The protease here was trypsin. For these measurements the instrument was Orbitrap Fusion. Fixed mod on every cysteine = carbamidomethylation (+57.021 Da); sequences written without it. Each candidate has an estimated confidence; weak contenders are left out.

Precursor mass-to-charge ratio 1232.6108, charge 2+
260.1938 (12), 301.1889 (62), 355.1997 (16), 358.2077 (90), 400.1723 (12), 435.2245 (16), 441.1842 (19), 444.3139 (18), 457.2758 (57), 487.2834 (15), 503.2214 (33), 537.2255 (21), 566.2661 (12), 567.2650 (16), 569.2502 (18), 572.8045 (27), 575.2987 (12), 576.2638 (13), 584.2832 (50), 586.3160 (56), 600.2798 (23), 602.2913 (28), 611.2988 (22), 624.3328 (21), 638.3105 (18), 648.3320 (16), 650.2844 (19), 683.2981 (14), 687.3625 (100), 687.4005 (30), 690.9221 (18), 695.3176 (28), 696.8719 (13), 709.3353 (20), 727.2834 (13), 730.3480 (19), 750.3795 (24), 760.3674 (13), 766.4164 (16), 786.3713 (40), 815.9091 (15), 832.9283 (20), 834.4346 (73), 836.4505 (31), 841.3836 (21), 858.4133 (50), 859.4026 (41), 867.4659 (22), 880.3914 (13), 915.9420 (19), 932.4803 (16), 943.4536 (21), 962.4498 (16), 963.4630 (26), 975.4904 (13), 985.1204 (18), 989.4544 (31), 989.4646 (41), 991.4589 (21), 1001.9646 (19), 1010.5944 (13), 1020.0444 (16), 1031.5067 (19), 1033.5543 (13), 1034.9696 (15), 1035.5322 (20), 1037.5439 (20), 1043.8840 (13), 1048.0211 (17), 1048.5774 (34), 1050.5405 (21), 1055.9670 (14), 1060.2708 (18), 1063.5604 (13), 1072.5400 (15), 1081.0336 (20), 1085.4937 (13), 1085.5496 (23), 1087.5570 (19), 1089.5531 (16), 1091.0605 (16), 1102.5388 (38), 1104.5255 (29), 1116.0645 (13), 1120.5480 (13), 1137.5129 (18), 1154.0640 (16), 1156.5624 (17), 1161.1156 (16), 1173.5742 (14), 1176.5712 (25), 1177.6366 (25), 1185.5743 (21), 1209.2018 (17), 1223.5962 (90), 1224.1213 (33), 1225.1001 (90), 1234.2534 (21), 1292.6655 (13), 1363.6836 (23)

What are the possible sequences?
WTQSVQQMIADGATLFTEVGPGK, 0.99

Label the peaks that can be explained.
{"301.1889": "y3", "358.2077": "y4", "457.2758": "y5", "586.3160": "y6", "687.3625": "y7", "834.4346": "y8", "1048.5774": "y10", "503.2214": "b4", "602.2913": "b5", "730.3480": "b6", "858.4133": "b7", "989.4544": "b8", "1102.5388": "b9", "1173.5742": "b10", "584.2832": "b5-H2O", "841.3836": "b7-NH3", "1085.4937": "b9-NH3", "1156.5624": "b10-NH3", "1223.5962": "prec-H2O++", "1224.1213": "prec-NH3++"}

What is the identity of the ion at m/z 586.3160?
That peak, m/z 586.3160, is y6: the last 6 residues (EVGPGK), charge 1+.

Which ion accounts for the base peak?
m/z 687.3625 is y7: the last 7 residues (TEVGPGK), charge 1+.

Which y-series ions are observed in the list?
y3, y4, y5, y6, y7, y8 and y10.

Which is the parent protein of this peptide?
Malonyl CoA-acyl carrier protein transacylase (SAMN02927916_0158, A0ABY0M543, Flavobacterium anhuiense), residues 250 to 272 (not unique: other genes encoding it, 2).